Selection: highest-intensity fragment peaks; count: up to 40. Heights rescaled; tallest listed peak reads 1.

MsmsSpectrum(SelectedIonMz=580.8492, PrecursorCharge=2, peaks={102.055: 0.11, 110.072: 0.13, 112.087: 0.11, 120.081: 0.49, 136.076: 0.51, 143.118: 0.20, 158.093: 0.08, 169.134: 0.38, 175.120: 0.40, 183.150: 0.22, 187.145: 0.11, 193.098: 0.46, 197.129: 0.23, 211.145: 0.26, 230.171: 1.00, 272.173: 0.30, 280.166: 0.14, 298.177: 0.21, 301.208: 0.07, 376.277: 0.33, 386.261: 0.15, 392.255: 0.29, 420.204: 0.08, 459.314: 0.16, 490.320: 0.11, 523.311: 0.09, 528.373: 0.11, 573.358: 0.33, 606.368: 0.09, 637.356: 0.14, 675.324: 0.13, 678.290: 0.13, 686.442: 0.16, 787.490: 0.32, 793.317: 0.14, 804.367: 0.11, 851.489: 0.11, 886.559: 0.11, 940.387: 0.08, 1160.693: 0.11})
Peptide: IPVTLNM(+15.99)K(+229.16), probable, 85%; else none of these, outside chance, 15%
Modified residues: oxidation on M7 and a TMT 6/10/11-plex tag on K8 | Chemical formula: C49[13C]4H94N11[15N]O14S | Bond coverage: 5 of 7 | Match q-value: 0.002 | Taxon: Homo sapiens
Ions assigned:
mz,ion
376.28,y1
523.31,y2
637.36,y3
851.49,y5
211.15,b2
459.31,y2-CH4SO
573.36,y3-CH4SO
686.44,y4-CH4SO
787.49,y5-CH4SO
886.56,y6-CH4SO
183.15,a2
1160.69,parent
230.17,tag ion

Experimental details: The sample was prepared from Homo sapiens. Enzymatic digestion was performed using trypsin. Mass spectrometer: Q Exactive HF-X. The peak lists were processed by MaxQuant, which moves fragments of known charge to their 1+ m/z.